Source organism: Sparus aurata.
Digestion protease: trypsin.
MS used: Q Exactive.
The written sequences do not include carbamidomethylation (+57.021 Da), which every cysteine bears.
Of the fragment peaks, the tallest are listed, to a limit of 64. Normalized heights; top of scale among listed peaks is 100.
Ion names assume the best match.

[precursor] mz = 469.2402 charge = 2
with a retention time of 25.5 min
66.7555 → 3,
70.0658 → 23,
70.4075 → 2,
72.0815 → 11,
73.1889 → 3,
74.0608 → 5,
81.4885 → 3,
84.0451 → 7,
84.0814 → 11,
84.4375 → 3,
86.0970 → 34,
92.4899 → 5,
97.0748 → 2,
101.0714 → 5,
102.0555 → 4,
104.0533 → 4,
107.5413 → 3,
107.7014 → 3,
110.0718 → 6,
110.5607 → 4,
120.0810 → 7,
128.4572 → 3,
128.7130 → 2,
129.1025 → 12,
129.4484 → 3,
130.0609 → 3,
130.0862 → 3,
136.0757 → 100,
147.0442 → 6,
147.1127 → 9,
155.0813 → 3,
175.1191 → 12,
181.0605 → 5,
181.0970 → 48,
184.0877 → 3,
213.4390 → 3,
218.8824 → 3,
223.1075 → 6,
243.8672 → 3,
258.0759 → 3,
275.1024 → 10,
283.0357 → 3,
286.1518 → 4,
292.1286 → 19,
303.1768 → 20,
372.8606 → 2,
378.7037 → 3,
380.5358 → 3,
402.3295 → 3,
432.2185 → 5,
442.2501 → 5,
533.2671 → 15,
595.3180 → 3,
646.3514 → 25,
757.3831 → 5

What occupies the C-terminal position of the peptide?
That is arginine (R).

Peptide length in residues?
Length: 7 residues.

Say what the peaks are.
y1 175.12; y2 303.18; y3 432.22; y4 533.27; y5 646.35; b2 292.13; y2-NH3 286.15; y6-NH3 757.38; y6-H2O++ 378.70; b2-NH3 275.10; immonium T 74.06; immonium E-H2O 84.05; immonium L/I 86.10; immonium Q 101.07; immonium E 102.06; immonium Y 136.08

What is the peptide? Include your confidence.
YQLTEQR
P(correct): 0.99

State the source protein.
Large ribosomal subunit protein eL6 (RPL6, A0A671YLF6), residues 246 to 252; number of other genes with the same peptide: 1.

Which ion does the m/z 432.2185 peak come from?
Ion: y3. m/z: 432.2185. Corresponds to the last 3 residues (EQR), charge 1+.

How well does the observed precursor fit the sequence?
Expected m/z 469.2405; deviation -0.7 ppm.

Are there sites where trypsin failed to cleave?
Count: 0.